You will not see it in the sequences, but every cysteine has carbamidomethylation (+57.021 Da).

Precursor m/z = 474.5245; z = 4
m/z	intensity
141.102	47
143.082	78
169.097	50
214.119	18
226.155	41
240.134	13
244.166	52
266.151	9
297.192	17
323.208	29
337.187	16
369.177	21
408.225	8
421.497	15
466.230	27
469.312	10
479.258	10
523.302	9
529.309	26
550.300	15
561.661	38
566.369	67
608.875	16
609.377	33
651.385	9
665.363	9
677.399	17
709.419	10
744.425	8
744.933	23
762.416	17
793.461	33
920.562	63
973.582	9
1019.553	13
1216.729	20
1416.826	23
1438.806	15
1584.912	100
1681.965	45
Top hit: AAAPPAAEPAKPKEPPKPK [99%]
Precursor mass error: +0.7 ppm; Neutral mass: 1894.069 Da; Order not fixed by the main ion series: P9-K11, P12-E14, P18-K19
Annotated peaks: AP-CO internal = 141.102 | b(2) = 143.082 | AP internal = 169.097 | b(3) = 214.119 | y(2)-H2O = 226.155 | AAP internal = 240.134 | y(2) = 244.166 | APP internal = 266.151 | PAK internal = 297.192 | PPK internal = 323.208 | AAPP internal = 337.187 | PAAE internal = 369.177 | b(5) = 408.225 | PPAAE internal = 466.230 | y(4) = 469.312 | b(6) = 479.258 | b(7) = 550.300 | y(5) = 566.369 | y(11)^2 = 608.875 | PAKPKE internal = 651.385 | b(14)^2 = 665.363 | y(6)-H2O = 677.399 | b(16)^2 = 762.416 | y(8) = 920.562 | y(13) = 1416.826 | y(15) = 1584.912 | y(16) = 1681.965

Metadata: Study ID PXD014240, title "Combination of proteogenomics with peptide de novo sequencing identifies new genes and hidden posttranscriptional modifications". The material is from Sordaria macrospora. Sample details: strain: R19027 (wild type); genotype: wild type; genome: PRJNA391581; material: mycelium; time: 7 days; medium: BMM liquid medium; method: trypsin digestion, pH 8. Enzymatic digestion was performed using trypsin.